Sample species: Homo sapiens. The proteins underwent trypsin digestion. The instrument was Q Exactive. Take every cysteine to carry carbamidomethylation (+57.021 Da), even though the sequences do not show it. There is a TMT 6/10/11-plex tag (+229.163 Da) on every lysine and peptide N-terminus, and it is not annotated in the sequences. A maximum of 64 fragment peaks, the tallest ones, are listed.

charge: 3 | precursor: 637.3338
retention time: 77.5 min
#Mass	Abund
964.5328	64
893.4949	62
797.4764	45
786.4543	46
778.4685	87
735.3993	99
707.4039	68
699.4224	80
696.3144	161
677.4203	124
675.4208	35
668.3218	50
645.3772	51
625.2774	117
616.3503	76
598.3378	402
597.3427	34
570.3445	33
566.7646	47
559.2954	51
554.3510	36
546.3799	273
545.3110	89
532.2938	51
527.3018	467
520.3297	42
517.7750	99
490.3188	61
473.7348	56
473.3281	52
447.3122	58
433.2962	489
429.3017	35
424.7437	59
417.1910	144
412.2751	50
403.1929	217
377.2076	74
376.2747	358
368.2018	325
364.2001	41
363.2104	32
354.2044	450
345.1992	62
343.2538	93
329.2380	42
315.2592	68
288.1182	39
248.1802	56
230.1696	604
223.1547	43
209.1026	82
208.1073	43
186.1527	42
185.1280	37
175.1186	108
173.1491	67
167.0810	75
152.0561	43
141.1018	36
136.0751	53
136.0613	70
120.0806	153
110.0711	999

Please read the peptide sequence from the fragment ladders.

The neutral mass of the precursor (m/z 637.3338, 3+) is 1908.980 Da.

From the C-terminus, the y series, with water plus one proton (19.018) as its origin:
y1 376.2747: +357.2569 = K(+229.16)
y2 433.2962: +57.0215 = G
y3 546.3799: +113.0837 = L/I
y4 677.4203: +131.0404 = M
y5 778.4685: +101.0482 = T
y6 893.4949: +115.0264 = D
y7 964.5328: +71.0379 = A
The whole peptide (MH+) lies 945.45 above the last y ion, matching an unresolved gap

Take a proton (1.007) as the start and read the b series from the N-terminus:
b1 343.2538: +342.2465 = L/I with the terminal +229.16
b? 625.2774: +282.0236 = an unresolved gap
b? 696.3144: +71.0370 = A

b 696.3144 plus y 964.5328 differs from the neutral mass plus two protons by 250.15 = maybe H + L/I; order not shown

That gives L(282.0236 Da)A(250.15 Da)ADTMLGK; these steps do not settle the rest. L = Leu or Ile.

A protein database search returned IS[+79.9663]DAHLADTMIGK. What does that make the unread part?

Gap 282.0236 -> S[+79.9663]D (282.025)
Gap 250.15 -> HL (250.143)
Total: 1908.979 Da calculated, 1908.980 Da from the precursor.

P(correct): 99%
Peaks accounted for: 110.0711: Imm-H, 185.1280: int LA, 209.1026: int AH, 230.1696: whole tag, 288.1182: int ADT, 315.2592: a1, 343.2538: b1, 368.2018: b5-H3PO4++, 376.2747: y1, 412.2751: b2-H3PO4, 417.1910: b5++, 424.7437: b6-H3PO4++, 433.2962: y2, 473.7348: b6++, 517.7750: b8-H3PO4++, 527.3018: b3-H3PO4, 546.3799: y3, 566.7646: b8++, 598.3378: b4-H3PO4, 625.2774: b3, 668.3218: a4, 677.4203: y4, 696.3144: b4, 735.3993: b5-H3PO4, 778.4685: y5, 893.4949: y6, 964.5328: y7